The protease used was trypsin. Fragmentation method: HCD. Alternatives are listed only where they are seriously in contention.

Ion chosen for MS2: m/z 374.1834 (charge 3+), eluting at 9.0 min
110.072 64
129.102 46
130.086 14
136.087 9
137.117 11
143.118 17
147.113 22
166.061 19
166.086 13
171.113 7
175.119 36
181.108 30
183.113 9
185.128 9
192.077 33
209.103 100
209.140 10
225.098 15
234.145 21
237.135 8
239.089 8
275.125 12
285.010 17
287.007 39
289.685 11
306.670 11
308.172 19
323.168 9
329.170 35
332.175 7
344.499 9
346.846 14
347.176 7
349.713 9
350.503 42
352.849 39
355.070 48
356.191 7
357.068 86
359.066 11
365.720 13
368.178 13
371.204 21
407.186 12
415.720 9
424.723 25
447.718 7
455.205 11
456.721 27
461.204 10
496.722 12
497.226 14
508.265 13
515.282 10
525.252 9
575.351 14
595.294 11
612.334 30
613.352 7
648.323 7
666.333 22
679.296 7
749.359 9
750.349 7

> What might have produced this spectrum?
AHVM(+15.99)ASHHSK, probability 99%

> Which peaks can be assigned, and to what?
  110.072 imm H
  129.102 y1-H2O
  130.086 y1-NH3
  147.113 y1
  181.108 a2
  209.103 b2
  234.145 y2
  308.172 b3
  350.503 y9^3+
  352.849 parent-CH4SO^3+
  368.178 parent-H2O^3+
  371.204 y3
  407.186 y7^2+
  424.723 y8-CH4SO^2+
  447.718 y8-H2O^2+
  455.205 b4
  456.721 y8^2+
  508.265 y4
  525.252 y9^2+
  595.294 y5
  648.323 y6-H2O
  666.333 y6